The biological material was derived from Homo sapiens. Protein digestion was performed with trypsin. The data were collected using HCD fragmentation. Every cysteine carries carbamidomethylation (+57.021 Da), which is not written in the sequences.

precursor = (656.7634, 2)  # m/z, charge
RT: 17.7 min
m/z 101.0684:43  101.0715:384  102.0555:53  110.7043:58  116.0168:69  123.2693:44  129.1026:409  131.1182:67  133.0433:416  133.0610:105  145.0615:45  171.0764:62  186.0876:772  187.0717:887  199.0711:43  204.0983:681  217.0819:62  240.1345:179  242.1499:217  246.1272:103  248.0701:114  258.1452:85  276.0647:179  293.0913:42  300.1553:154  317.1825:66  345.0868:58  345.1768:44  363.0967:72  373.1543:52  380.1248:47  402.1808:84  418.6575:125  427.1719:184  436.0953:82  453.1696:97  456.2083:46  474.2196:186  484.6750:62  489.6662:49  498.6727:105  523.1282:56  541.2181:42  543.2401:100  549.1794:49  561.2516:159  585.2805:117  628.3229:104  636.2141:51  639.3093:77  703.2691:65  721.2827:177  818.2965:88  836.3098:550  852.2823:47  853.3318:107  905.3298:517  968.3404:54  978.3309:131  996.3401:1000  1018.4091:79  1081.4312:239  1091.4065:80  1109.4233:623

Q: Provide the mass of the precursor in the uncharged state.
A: M = (m/z − 1.00728) × 2 = 1311.512 Da.

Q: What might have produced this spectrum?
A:
1. KESESCDCLQG, firm

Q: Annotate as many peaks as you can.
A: imm(Q) (101.0715), imm(E) (102.0555), imm(C(cam)) (133.0433), y2-H2O (186.0876), y2-NH3 (187.0717), internal-ES-H2O (199.0711), y2 (204.0983), internal-ES (217.0819), b2-H2O (240.1345), internal-LQ (242.1499), internal-SC (248.0701), b2 (258.1452), internal-CD (276.0647), y3-NH3 (300.1553), y3 (317.1825), internal-SCD-H2O (345.0868), b3 (345.1768), internal-SCD (363.0967), internal-CLQ (402.1808), b7++ (418.6575), internal-CDC (436.0953), b4-H2O (456.2083), b4 (474.2196), b8-H2O++ (489.6662), b8++ (498.6727), internal-SCDC (523.1282), b5-H2O (543.2401), internal-CDCL (549.1794), b5 (561.2516), b6-H2O (703.2691), b6 (721.2827), b7-H2O (818.2965), b7 (836.3098), y8 (968.3404), b8-H2O (978.3309), b8 (996.3401), a9 (1081.4312), b9-H2O (1091.4065), b9 (1109.4233)